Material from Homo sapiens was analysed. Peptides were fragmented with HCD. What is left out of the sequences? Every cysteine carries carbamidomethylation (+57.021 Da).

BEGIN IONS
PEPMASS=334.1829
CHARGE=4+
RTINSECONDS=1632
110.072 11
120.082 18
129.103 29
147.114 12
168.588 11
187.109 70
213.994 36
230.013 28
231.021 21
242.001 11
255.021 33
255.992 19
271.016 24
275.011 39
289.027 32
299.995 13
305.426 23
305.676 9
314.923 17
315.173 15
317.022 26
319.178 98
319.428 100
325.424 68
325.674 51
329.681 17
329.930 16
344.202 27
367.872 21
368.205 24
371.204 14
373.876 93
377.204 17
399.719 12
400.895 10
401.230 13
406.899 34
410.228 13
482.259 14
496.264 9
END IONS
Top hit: DVRFEHQFKK [95%]
Elemental formula: C61H92N18O16; Theoretical neutral mass: 1332.6939 Da; Error: +6.5 ppm; Share of listed intensity explained: 35%; Cleavages seen: 5 of 9; From protein: Procollagen galactosyltransferase 2 (COLGALT2, Q8IYK4); Protein positions: 438-447; Organism: Homo sapiens; Order not fixed by the main ion series: F4-E5, H6-K9
Identified fragments: 373.876 [y8³⁺], 187.109 [a2], 406.899 [y9³⁺], 129.103 [y1-H2O], 344.202 [y5²⁺], 305.426 [y9⁴⁺], 120.082 [imm(F)], 329.681 [prec-H2O⁴⁺], 329.930 [prec-NH3⁴⁺], 482.259 [y7²⁺], 371.204 [b3], 147.114 [y1], 399.719 [y6-H2O²⁺], 110.072 [imm(H)], 305.676 [y9⁴⁺ isotope]